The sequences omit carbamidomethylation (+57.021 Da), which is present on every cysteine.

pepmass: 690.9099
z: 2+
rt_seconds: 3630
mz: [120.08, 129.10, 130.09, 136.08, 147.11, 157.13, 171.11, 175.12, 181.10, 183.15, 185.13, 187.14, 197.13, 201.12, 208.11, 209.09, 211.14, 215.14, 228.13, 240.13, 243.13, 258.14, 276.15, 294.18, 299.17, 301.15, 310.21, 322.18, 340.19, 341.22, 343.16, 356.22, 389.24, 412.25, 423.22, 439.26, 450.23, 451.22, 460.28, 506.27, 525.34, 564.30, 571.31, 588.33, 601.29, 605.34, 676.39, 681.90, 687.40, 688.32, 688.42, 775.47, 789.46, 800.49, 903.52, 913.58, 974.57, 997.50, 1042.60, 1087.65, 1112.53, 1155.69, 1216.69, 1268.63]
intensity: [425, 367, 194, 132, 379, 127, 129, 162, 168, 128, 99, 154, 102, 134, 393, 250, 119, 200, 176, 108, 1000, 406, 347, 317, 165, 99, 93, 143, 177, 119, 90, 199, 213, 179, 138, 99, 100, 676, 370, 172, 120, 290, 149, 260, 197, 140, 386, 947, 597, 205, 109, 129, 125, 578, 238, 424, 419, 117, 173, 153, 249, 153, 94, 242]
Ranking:
- QPLELIVQAIEK	0.99
Molecular formula: C63H109N15O19
Calculated mass: 1379.8024 Da
Precursor error: +2.0 ppm
Explained intensity: 72%
Observed mass: 1379.805 Da
Order not shown by the fragments: Q1-P2
Assignments: y1-18 = 129.10, y1-17 = 130.09, y1 = 147.11, int AI-28 = 157.13, int PL-28 = 183.15, int AI = 185.13, b2-18 = 208.11, b2-17 = 209.09, int PL = 211.14, int LE-28 = 215.14, int VQ = 228.13, int LE = 243.13, y2-18 = 258.14, y2 = 276.15, int VQA = 299.17, b3-17 = 322.18, int PLE = 340.19, int IVQ = 341.22, int LEL = 356.22, y3 = 389.24, int IVQA = 412.25, b4-18 = 450.23, b4-17 = 451.22, y4 = 460.28, b5-17 = 564.30, y5-17 = 571.31, y5 = 588.33, parent-18^2 = 681.90, y6 = 687.40, b7-18 = 775.47, y7 = 800.49, b8-18 = 903.52, y8 = 913.58, b9-18 = 974.57, y9 = 1042.60, b10-18 = 1087.65, y10 = 1155.69, b11-18 = 1216.69

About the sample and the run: Digested with trypsin. The instrument in this experiment was Q Exactive; ions were fragmented by HCD.